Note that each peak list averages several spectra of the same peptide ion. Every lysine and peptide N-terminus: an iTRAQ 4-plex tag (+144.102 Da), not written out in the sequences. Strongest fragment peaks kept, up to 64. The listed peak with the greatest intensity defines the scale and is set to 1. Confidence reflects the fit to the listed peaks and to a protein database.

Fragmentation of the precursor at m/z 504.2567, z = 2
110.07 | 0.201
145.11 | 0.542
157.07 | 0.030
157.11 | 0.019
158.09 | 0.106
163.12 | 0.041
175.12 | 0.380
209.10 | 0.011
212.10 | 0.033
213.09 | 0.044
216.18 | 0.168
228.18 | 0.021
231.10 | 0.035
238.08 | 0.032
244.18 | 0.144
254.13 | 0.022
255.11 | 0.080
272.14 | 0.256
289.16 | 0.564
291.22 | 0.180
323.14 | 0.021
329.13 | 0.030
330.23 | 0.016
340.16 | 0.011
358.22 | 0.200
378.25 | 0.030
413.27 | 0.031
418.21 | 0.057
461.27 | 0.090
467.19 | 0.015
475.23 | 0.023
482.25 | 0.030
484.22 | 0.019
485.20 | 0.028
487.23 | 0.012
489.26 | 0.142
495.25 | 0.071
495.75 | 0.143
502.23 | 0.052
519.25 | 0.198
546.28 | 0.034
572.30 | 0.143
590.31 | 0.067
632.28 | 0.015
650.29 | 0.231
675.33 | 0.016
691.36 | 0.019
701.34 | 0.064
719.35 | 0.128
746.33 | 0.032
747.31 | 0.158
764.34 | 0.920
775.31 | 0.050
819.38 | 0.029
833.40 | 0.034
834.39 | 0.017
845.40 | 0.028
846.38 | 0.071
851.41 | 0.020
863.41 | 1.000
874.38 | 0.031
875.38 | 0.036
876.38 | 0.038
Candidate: VNMTENR
Posterior probability: 0.99
Close rivals: -
Mods: only the fixed ones
Formula: C37[13C]3H70N13[15N]O14S
Theoretical neutral mass: 1006.4988 Da
Matched intensity: 69%
Bond coverage: 6 of 6
Interpreted peaks:
110.07 | 0.201 <?>
145.11 | 0.542 <tag ion>
157.07 | 0.030 <?>
157.11 | 0.019 <y1-H2O>
158.09 | 0.106 <y1-NH3>
163.12 | 0.041 <?>
175.12 | 0.380 <y1>
209.10 | 0.011 <?>
212.10 | 0.033 <?>
213.09 | 0.044 <internal-TE-H2O>
216.18 | 0.168 <a1>
228.18 | 0.021 <?>
231.10 | 0.035 <internal-TE>
238.08 | 0.032 <?>
244.18 | 0.144 <b1>
254.13 | 0.022 <?>
255.11 | 0.080 <?>
272.14 | 0.256 <y2-NH3>
289.16 | 0.564 <y2>
291.22 | 0.180 <?>
323.14 | 0.021 <?>
329.13 | 0.030 <?>
330.23 | 0.016 <a2>
340.16 | 0.011 <?>
358.22 | 0.200 <b2>
378.25 | 0.030 <?>
413.27 | 0.031 <?>
418.21 | 0.057 <y3>
461.27 | 0.090 <a3>
467.19 | 0.015 <?>
475.23 | 0.023 <?>
482.25 | 0.030 <?>
484.22 | 0.019 <?>
485.20 | 0.028 <?>
487.23 | 0.012 <?>
489.26 | 0.142 <b3>
495.25 | 0.071 <precursor-H2O++>
495.75 | 0.143 <precursor-NH3++>
502.23 | 0.052 <y4-NH3>
519.25 | 0.198 <y4>
546.28 | 0.034 <?>
572.30 | 0.143 <b4-H2O>
590.31 | 0.067 <b4>
632.28 | 0.015 <y5-H2O>
650.29 | 0.231 <y5>
675.33 | 0.016 <?>
691.36 | 0.019 <a5>
701.34 | 0.064 <b5-H2O>
719.35 | 0.128 <b5>
746.33 | 0.032 <y6-H2O>
747.31 | 0.158 <y6-NH3>
764.34 | 0.920 <y6>
775.31 | 0.050 <?>
819.38 | 0.029 <?>
833.40 | 0.034 <b6>
834.39 | 0.017 <b6 M+1>
845.40 | 0.028 <?>
846.38 | 0.071 <?>
851.41 | 0.020 <?>
863.41 | 1.000 <?>
874.38 | 0.031 <?>
875.38 | 0.036 <?>
876.38 | 0.038 <?>

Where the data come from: The biological source of the sample is Plasmodium falciparum. Ion dissociation was performed by HCD.